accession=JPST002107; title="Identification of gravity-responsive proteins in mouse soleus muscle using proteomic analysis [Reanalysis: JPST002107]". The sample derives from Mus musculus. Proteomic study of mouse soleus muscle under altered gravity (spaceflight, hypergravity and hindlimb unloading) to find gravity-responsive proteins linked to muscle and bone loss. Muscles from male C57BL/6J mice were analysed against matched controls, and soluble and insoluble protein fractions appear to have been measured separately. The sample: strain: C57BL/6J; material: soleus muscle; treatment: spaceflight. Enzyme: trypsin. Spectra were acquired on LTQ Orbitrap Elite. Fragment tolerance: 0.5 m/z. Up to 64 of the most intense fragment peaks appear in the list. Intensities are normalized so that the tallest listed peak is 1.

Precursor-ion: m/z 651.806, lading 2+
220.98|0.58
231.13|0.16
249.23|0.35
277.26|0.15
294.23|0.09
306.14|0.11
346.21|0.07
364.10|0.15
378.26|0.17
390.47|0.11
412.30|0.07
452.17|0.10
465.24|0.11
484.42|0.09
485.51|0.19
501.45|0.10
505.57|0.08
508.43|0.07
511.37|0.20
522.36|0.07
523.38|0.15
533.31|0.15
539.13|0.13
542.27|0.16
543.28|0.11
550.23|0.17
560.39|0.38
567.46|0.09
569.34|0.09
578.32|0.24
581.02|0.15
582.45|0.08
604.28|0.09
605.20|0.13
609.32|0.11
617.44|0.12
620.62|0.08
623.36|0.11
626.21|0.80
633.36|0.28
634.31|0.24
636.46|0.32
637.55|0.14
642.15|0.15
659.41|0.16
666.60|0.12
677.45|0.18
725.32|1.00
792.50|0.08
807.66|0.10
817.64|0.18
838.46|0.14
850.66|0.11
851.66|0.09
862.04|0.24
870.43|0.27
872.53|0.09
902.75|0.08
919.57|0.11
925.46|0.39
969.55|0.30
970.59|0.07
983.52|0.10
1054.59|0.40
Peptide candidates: unknown